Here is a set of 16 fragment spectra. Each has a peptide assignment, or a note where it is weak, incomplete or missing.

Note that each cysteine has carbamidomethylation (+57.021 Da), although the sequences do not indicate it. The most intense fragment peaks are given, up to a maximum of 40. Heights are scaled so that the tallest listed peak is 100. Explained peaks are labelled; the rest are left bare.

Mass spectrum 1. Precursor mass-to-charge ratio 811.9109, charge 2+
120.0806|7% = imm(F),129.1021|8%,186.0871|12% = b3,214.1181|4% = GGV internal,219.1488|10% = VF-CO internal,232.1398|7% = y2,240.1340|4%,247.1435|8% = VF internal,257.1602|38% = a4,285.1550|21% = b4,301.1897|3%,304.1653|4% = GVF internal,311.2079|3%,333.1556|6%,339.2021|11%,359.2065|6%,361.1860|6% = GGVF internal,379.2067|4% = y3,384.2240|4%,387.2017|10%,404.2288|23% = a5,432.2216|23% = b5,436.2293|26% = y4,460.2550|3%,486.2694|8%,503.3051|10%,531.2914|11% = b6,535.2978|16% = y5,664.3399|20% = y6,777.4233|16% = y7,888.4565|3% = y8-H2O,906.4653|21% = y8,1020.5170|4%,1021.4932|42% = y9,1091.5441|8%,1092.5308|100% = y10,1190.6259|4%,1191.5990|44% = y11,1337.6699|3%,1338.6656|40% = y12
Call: AGGVFVADEIQ(deam)VGFGR [0.99]
Monoisotopic mass: 1621.8100 Da; Bond coverage: 12 of 15

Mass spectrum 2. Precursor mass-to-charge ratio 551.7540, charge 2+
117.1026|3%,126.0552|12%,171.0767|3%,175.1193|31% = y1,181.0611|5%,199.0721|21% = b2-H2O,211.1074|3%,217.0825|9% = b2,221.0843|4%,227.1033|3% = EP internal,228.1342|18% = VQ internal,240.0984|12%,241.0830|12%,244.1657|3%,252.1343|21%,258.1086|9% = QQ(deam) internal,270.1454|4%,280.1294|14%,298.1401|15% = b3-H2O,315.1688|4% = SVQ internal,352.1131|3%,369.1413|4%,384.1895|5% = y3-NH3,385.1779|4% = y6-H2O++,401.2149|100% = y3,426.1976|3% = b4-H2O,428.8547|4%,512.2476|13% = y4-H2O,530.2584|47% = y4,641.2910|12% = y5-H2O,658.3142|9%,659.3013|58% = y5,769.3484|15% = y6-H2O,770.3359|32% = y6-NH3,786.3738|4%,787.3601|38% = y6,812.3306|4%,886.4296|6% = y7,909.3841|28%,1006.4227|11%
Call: ESVQQ(deam)EPER [0.99]
Monoisotopic mass: 1101.4938 Da; Bond coverage: 6 of 8

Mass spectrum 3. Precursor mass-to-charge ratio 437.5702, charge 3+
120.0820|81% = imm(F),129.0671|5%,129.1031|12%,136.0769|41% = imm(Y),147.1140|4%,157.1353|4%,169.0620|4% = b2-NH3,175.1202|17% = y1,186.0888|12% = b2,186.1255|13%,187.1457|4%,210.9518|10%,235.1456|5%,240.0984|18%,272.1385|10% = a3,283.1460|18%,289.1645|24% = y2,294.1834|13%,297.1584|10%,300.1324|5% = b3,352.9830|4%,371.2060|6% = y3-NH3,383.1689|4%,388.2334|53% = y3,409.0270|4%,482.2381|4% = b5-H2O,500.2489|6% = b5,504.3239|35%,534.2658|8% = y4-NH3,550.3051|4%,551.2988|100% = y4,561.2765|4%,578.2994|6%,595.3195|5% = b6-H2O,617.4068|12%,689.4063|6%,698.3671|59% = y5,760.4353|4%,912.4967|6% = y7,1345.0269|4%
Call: GQNVTIFYVNR [0.99]
Monoisotopic mass: 1309.6779 Da; Bond coverage: 9 of 10

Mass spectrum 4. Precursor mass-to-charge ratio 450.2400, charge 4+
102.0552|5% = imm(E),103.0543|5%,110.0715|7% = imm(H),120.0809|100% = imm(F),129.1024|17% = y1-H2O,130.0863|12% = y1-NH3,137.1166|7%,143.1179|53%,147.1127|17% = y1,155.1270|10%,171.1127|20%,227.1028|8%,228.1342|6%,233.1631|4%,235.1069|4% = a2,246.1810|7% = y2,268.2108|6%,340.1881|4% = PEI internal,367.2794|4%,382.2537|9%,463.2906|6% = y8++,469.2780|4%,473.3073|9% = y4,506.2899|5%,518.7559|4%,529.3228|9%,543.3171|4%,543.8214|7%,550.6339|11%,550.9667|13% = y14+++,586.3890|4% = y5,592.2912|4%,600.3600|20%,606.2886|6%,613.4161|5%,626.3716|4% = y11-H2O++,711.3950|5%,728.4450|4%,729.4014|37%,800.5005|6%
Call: FDEHQ(deam)SKPEILNLVK [0.60]; else FDEHQSKPEILNLVK as its M+1 isotope [0.30]
Either deamidation, or the instrument picked a heavier isotope.

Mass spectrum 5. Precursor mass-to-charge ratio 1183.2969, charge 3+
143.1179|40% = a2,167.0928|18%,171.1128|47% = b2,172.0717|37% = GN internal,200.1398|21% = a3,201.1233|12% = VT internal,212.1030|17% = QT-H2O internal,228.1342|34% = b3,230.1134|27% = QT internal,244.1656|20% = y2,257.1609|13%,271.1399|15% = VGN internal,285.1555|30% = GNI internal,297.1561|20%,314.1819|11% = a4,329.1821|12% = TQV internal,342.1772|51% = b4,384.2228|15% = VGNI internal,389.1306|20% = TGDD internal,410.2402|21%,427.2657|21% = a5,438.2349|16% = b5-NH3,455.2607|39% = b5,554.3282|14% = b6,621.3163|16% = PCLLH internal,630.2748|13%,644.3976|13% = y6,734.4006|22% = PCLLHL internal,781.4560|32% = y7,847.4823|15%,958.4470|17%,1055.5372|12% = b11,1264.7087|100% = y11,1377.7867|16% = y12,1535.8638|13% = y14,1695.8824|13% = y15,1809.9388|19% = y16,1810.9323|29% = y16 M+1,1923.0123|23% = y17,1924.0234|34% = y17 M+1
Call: AVGNIVTGDDIQTQVILNCSALPCLLHLLSSPK as its M+1 isotope [0.90]
Monoisotopic mass: 3545.8586 Da; Bond coverage: 15 of 32

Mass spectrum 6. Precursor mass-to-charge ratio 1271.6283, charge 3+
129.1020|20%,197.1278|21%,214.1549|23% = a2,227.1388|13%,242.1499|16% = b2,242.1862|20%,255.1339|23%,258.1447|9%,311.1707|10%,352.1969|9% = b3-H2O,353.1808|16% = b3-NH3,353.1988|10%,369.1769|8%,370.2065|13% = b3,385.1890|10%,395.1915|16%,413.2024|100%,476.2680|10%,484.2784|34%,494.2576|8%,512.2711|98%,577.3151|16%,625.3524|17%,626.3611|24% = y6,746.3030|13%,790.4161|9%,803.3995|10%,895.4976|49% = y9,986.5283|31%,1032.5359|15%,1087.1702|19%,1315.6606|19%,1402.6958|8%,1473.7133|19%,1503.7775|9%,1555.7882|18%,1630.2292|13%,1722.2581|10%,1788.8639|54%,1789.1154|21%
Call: QIQPSPPWSYDQSYQYLGSIASPSVHPATPISPGR as its M+1 isotope [0.55]; else another sequence or form [0.45]

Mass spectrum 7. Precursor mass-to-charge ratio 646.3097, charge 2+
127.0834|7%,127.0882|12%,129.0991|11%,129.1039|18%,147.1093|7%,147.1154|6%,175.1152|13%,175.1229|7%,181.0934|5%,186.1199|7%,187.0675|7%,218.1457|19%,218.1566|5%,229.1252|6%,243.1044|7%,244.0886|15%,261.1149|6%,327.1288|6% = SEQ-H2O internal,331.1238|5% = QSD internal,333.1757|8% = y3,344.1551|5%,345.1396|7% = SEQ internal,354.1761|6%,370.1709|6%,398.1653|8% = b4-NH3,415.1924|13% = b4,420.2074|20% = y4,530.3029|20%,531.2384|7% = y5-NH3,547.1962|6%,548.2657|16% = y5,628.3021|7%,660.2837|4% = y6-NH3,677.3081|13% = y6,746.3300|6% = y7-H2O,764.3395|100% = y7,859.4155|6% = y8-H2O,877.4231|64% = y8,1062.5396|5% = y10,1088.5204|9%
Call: (carb)-ADGKISEQSDAK [0.90]; else ADGK(carb)ISEQSDAK [0.05]
Localization is not certain.
Monoisotopic mass: 1290.6052 Da; Bond coverage: 7 of 11

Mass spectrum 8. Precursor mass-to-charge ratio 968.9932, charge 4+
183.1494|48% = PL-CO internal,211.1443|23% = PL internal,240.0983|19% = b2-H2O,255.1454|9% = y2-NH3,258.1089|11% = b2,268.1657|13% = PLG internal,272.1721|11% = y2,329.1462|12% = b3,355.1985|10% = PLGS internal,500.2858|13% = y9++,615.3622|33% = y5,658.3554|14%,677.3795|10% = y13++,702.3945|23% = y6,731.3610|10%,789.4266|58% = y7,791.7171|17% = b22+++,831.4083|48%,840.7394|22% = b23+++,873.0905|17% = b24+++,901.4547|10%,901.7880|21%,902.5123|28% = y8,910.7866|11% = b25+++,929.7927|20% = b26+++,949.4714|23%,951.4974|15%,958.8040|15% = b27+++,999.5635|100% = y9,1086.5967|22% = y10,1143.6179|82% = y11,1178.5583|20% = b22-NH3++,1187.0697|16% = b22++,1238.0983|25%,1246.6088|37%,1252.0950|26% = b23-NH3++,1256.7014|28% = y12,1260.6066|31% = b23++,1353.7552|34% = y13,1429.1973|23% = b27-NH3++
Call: (ac)-SQAYSSSQRVSSYRRTFGGAPGFPLGSPLSSPVFPR [0.90]
Monoisotopic mass: 3871.9394 Da; Bond coverage: 13 of 35

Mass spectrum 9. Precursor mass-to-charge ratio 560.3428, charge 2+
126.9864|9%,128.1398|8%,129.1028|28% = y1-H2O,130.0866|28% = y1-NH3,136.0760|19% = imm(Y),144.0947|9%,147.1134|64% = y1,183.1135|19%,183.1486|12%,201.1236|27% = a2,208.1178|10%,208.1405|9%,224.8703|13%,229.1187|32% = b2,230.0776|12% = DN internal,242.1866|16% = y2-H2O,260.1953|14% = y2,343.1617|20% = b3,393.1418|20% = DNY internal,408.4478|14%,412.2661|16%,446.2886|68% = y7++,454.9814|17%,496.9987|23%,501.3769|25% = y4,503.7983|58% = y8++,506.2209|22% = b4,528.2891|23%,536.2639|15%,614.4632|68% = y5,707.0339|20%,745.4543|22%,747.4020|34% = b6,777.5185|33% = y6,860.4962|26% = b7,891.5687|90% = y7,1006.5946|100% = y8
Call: IDNYLKLLK [0.99]
Monoisotopic mass: 1118.6699 Da; Bond coverage: 8 of 8

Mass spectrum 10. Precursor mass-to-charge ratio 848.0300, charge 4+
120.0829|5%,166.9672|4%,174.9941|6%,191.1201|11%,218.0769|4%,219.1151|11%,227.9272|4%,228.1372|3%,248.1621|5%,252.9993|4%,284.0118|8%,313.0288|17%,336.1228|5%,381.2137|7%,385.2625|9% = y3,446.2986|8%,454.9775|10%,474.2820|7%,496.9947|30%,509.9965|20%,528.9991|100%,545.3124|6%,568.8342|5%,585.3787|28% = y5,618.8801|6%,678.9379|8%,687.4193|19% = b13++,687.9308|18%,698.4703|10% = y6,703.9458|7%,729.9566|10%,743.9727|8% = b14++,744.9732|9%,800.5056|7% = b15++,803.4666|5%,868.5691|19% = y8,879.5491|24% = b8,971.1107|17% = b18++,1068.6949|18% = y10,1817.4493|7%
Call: RPLSQLALPQVLGLILN(deam)LPSPVSLGLLSLPLR [0.70]; else RPLSQLALPQVLGLILNLPSPVSLGLLSLPLR as its M+1 isotope [0.20]
Either deamidation, or the instrument picked a heavier isotope.

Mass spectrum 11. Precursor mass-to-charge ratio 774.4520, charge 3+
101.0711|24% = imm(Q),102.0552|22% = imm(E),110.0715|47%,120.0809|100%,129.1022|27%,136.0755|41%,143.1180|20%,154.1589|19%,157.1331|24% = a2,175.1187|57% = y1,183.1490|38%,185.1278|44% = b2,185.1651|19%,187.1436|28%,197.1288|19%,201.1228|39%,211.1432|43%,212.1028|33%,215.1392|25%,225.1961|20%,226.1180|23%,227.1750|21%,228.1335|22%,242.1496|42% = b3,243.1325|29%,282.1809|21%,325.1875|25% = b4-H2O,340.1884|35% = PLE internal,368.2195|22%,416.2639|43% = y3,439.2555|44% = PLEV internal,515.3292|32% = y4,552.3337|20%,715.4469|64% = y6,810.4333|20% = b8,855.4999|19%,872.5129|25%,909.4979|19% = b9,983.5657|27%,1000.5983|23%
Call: LAGTQPLEVLEAVQRSLVLQR as its M+1 isotope [0.75]; else LAGTQPLEVLEAVQ(deam)RSLVLQR [0.10]; else another sequence or form [0.15]
Either deamidation, or the instrument picked a heavier isotope.

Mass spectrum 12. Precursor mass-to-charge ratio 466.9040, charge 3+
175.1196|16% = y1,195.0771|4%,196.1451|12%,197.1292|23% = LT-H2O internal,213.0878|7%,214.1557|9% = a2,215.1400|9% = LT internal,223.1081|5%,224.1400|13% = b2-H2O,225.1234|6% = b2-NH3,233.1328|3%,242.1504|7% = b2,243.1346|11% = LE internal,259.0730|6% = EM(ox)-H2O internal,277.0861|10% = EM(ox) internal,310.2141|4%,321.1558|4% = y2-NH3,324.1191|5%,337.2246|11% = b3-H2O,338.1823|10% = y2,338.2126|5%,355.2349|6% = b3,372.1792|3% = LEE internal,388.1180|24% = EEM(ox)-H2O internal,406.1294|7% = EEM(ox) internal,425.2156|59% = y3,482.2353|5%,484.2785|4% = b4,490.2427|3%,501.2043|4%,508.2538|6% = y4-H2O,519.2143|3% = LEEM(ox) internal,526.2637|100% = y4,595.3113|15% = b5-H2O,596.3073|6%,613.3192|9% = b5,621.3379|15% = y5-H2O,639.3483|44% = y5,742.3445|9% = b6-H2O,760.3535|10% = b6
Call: QLLEEM(ox)LTSYR [0.99]
Monoisotopic mass: 1397.6861 Da; Bond coverage: 9 of 10

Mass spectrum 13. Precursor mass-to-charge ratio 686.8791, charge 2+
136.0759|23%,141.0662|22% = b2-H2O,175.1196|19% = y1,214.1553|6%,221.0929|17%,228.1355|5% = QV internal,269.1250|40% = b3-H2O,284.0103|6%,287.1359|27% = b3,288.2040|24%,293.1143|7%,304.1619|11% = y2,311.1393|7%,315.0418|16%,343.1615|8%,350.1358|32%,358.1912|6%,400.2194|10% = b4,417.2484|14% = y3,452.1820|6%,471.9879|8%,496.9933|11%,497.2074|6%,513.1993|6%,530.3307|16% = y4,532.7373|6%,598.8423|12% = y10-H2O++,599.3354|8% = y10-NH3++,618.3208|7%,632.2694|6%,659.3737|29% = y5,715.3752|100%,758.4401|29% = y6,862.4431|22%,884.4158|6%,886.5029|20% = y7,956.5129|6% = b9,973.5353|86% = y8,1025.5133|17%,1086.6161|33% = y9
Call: GTQLSQVEILQ(deam)R [0.99]
Monoisotopic mass: 1371.7358 Da; Bond coverage: 9 of 11

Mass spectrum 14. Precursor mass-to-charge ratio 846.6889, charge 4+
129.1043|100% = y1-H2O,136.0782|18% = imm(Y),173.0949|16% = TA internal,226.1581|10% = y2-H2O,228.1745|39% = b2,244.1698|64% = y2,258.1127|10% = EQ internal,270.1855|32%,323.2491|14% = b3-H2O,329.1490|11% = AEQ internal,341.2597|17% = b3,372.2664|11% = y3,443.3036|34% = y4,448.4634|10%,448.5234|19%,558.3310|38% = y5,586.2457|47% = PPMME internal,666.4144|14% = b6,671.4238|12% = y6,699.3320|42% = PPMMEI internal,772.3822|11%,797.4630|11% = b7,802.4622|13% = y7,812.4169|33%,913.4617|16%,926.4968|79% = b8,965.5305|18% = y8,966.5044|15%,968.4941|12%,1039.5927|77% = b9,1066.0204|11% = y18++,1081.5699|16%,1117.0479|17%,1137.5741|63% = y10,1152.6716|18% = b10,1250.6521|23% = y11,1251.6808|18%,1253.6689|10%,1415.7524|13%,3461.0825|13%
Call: VKLPPMMEIITAEQLM(ox)EYLGDYMLDAKPK [0.90]
Monoisotopic mass: 3382.6937 Da; Bond coverage: 17 of 28

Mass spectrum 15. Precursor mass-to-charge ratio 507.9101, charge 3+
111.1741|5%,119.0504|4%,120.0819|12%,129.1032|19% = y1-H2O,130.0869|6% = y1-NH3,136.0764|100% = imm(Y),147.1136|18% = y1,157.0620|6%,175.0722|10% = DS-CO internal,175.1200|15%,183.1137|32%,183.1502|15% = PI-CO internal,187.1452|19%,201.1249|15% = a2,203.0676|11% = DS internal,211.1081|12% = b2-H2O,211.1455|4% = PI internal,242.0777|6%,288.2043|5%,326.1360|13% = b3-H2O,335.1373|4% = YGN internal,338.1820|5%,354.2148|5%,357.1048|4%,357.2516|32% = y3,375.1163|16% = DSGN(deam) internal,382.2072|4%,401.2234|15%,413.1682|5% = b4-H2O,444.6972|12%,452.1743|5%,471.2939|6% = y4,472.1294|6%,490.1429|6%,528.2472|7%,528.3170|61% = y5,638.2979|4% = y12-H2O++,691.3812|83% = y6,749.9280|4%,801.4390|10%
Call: EVDSGN(deam)DIYGNPIK [0.90]
Monoisotopic mass: 1520.6995 Da; Bond coverage: 5 of 13

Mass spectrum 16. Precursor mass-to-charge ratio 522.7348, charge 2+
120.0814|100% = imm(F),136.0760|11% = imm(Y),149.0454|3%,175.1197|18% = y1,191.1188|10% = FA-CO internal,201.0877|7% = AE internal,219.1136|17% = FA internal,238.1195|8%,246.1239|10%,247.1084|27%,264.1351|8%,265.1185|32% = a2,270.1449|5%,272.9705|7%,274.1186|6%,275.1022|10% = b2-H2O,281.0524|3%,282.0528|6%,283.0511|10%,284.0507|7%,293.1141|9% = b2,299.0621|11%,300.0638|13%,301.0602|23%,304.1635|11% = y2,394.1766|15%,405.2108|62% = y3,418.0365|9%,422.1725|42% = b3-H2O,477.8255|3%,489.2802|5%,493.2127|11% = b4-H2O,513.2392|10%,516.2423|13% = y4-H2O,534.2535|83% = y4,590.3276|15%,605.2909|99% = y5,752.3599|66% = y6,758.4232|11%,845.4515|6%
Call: Q(deam)YFAETER [0.99]
Monoisotopic mass: 1043.4560 Da; Bond coverage: 6 of 7

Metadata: Species of origin: Homo sapiens. Digestion was done with trypsin. Frag. method: HCD.